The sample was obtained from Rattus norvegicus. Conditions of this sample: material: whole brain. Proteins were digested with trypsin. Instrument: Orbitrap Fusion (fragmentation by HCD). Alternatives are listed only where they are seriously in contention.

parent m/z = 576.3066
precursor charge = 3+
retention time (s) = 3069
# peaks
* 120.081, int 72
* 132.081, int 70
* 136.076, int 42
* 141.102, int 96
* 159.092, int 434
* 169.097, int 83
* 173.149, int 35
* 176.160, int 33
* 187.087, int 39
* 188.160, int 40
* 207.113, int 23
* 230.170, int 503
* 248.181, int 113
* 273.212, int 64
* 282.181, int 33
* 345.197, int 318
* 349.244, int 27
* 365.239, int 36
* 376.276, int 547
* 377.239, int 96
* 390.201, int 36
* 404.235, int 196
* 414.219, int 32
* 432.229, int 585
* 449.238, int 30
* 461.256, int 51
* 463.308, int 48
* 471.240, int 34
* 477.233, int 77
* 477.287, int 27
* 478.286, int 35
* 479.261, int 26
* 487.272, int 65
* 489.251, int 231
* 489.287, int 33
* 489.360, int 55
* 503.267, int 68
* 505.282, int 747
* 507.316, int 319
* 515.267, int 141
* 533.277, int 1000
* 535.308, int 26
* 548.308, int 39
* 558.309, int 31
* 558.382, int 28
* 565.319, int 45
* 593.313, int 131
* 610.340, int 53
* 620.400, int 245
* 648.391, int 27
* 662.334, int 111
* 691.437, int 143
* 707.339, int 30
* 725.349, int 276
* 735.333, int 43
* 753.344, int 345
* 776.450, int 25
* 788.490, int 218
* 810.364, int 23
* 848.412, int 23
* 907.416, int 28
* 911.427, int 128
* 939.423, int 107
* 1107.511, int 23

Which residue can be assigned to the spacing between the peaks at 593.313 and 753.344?
Gap 160.031: cysteine (C) with carbamidomethylation, residue mass 160.031.

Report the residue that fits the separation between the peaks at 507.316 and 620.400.
Between the peaks lies a gap of 113.084, matching leucine or isoleucine (L/I), for which the residue mass is 113.084.

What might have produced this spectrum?
[+229.1629]-FESC[+57.0215]WPALMK[+229.1629] (99%)

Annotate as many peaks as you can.
376.276 = y1, 230.170 = whole tag, 159.092 = W immonium, 753.344 = b4, 507.316 = y2, 725.349 = a4, 620.400 = y3, 788.490 = y5, 691.437 = y4, 593.313 = b3, 911.427 = a5, 939.423 = b5, 377.239 = b1, 120.081 = F immonium, 565.319 = a3, 735.333 = b4-H2O, 478.286 = a2, 282.181 = int PAL, 349.244 = a1, 1107.511 = b7

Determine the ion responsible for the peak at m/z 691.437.
m/z 691.437 is y4: the last 4 residues (ALMK), charge 1+.

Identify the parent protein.
Intraflagellar transport protein 22 homolog (Ift22, Q5FVJ7), residues 70 to 79.

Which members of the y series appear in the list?
y1, y2, y3, y4 and y5.

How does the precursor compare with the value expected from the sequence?
The error is -0.5 ppm, given a calculated m/z of 576.3069.